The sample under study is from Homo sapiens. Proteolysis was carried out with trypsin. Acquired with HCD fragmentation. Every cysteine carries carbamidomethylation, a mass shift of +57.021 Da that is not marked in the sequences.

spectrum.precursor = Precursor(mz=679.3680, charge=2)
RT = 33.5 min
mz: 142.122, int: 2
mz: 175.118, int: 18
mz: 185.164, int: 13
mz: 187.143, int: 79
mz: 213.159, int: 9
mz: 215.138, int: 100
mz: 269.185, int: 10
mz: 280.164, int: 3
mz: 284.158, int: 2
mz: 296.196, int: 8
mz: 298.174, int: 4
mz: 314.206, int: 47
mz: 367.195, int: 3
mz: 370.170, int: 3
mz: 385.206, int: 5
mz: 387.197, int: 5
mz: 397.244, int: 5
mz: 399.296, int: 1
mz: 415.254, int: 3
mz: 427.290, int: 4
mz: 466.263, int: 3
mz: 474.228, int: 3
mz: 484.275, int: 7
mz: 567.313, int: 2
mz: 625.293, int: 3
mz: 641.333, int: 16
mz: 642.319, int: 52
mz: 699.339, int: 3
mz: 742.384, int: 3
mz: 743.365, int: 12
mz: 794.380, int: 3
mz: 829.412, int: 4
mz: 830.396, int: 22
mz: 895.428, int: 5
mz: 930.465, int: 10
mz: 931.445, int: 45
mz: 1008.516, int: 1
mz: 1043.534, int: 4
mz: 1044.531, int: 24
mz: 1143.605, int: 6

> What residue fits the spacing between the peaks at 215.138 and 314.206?
The gap is 99.068, which matches valine (V), residue mass 99.068.

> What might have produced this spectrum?
TLVITSTPASPN[Deamidated]R (prob. 99%)

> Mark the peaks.
ion	m/z
b2	215.138
a2	187.143
y6	642.319
b3	314.206
y9	931.445
y10	1044.531
y8	830.396
y1	175.118
internal-LV-CO	185.164
y7	743.365
internal-LV	213.159
b3-H2O	296.196
y11	1143.605
y3	387.197
b4	427.290
y6-NH3	625.293
y3-NH3	370.170
y4	474.228
a4	399.296